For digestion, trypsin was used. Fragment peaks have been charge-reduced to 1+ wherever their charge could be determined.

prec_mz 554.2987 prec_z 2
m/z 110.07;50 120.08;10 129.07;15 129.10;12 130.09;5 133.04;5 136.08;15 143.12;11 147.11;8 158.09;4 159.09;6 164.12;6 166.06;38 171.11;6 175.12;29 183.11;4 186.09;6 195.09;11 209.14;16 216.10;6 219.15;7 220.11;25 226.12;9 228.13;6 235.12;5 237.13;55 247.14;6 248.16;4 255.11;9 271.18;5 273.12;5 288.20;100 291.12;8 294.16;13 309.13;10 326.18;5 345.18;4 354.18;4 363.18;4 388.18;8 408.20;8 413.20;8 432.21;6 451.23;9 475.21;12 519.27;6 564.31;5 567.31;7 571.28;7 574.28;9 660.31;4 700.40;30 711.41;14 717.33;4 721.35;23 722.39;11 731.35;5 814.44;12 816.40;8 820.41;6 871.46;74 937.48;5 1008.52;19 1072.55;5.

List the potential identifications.
VHGNPLSDIR [near certain, 99%]

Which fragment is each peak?
175.12 y1, 288.20 y2, 700.40 y6, 814.44 y7, 871.46 y8, 1008.52 y9, 237.13 b2, 294.16 b3, 408.20 b4, 158.09 y1-NH3, 271.18 y2-NH3, 209.14 a2, 195.09 internal-HG, 309.13 internal-HGN, 413.20 internal-PLSD, 110.07 Imm-H

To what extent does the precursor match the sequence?
Calculated m/z: 554.2989; error: -0.4 ppm.

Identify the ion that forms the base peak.
For m/z 288.20, the assignment is y2: the last 2 residues (IR), charge 1+.

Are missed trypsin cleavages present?
No missed cleavages.

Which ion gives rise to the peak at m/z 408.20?
What appears at m/z 408.20 is b4, namely the first 4 residues (VHGN), charge 1+.